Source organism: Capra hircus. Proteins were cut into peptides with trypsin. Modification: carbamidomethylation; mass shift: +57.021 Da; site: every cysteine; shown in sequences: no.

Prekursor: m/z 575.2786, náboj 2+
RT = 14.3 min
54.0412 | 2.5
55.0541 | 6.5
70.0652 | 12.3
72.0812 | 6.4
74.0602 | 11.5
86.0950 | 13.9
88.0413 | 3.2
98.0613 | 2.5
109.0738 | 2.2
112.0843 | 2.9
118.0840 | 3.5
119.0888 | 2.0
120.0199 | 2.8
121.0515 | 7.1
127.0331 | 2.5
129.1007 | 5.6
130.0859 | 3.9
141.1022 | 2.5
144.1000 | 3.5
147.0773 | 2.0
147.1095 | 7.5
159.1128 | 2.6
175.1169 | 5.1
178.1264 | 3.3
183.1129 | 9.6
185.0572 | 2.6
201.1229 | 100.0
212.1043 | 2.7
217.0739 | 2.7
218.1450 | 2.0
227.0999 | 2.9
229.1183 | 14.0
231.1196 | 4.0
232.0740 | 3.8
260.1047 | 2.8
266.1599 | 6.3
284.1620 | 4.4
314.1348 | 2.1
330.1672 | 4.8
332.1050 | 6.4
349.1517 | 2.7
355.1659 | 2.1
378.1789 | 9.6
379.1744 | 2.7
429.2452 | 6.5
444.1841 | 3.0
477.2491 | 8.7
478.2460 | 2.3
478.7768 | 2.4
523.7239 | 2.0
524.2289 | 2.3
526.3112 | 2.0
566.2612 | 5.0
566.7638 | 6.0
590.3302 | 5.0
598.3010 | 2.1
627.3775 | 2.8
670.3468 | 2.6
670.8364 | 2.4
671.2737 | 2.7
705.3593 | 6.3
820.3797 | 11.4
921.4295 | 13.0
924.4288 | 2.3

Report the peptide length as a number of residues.
A total of 10 residues.

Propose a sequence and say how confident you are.
  DLTDDIVCAK, 0.99

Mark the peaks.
{"72.0812": "imm(V)", "74.0602": "imm(T)", "86.0950": "imm(L/I)", "129.1007": "y(1)-H2O", "130.0859": "y(1)-NH3", "201.1229": "a(2)", "229.1183": "b(2)", "232.0740": "CA internal", "260.1047": "VC internal", "330.1672": "b(3)", "332.1050": "TDD internal", "378.1789": "y(3)", "477.2491": "y(4)", "566.2612": "parent-H2O^2", "566.7638": "parent-NH3^2", "590.3302": "y(5)", "705.3593": "y(6)", "820.3797": "y(7)", "921.4295": "y(8)"}

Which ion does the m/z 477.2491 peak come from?
Ion y(4) is the peak at m/z 477.2491: the last 4 residues (VCAK), charge 1+.